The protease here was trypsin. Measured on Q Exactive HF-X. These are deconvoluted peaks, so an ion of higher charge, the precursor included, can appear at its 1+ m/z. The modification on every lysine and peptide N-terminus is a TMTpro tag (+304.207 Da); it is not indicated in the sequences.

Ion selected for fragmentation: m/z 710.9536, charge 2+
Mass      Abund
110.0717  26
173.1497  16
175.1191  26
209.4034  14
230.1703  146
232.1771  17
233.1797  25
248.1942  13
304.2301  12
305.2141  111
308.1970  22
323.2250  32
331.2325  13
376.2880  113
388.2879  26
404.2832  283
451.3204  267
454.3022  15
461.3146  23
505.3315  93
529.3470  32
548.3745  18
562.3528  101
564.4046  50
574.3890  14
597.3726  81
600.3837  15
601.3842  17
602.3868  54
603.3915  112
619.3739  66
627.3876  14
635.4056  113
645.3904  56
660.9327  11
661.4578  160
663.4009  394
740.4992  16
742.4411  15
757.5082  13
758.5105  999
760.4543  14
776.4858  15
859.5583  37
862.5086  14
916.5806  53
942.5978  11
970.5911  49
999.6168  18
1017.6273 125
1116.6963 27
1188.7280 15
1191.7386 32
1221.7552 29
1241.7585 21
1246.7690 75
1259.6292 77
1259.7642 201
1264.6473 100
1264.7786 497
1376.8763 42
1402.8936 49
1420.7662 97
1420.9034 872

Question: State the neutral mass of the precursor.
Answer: 1419.893 Da, i.e. (m/z − 1.00728) × 2.

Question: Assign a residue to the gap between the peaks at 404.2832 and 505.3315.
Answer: The residue matching the gap of 101.0483 is threonine (T), residue mass 101.0477.

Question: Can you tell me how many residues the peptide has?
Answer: Residue count: 8.

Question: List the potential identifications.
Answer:
#1 VTGTPPIK | 99%

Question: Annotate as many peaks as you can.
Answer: y1 = 451.3204, y2 = 564.4046, y3 = 661.4578, y4 = 758.5105, y5 = 859.5583, y6 = 916.5806, y7 = 1017.6273, b1 = 404.2832, b2 = 505.3315, b3 = 562.3528, b4 = 663.4009, b5 = 760.4543, b7 = 970.5911, y4-H2O = 740.4992, y7-H2O = 999.6168, b4-H2O = 645.3904, b5-H2O = 742.4411, a1 = 376.2880, a4 = 635.4056, a7 = 942.5978, precursor = 1420.9034, internal-PPI = 308.1970, tag ion = 305.2141